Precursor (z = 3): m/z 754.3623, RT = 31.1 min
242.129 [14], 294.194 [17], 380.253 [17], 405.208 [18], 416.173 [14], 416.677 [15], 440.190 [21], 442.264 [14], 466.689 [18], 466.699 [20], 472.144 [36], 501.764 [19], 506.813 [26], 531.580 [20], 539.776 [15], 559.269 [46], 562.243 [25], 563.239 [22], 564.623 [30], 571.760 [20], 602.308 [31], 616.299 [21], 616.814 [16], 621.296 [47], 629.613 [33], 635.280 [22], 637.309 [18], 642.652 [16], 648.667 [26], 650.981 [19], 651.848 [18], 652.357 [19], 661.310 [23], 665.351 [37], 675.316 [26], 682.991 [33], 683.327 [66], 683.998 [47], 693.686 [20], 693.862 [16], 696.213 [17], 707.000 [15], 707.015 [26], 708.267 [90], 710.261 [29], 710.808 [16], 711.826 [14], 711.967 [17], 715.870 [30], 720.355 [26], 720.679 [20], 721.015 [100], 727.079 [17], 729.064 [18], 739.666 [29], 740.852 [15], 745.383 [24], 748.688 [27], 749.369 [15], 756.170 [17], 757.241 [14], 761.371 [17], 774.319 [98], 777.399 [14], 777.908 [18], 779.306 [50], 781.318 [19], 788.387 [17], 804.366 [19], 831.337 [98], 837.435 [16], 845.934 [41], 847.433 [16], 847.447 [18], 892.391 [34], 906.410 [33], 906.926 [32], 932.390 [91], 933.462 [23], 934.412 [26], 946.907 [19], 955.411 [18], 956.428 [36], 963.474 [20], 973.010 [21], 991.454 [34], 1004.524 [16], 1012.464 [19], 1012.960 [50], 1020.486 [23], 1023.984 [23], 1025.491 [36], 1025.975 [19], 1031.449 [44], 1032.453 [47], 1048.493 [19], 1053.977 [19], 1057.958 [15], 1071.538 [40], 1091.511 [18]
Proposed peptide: C[Pyro-carbamidomethyl]SSPGVHAIKPIVTGPDEEER
Assignment confidence: 0.70
Other contenders: other (0.30)
Matched peaks:
- 831.337: y7
- 774.319: y6
- 932.390: y8
- 708.267: b7
- 779.306: b8
- 1032.453: y9 isotope
- 621.296: y11 2+
- 559.269: b11 2+
- 1031.449: y9
- 845.934: y15 2+
- 665.351: b13 2+
- 472.144: b5
- 892.391: b9
- 906.410: b18-NH3 2+
- 715.870: b14 2+
- 748.688: p-NH3 3+
- 648.667: y18 3+
- 562.243: y4
- 1020.486: b10
- 466.699: y8 2+
- 837.435: y15-NH3 2+
- 416.677: y7 2+ isotope
- 416.173: y7 2+
- 777.399: y14 2+

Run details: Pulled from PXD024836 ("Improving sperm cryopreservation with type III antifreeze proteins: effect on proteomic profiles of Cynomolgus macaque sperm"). The sample: organism: Macaca fascicularis; material: sperm. The protein sample was treated with trypsin for digestion. The peptides were measured on timsTOF Pro.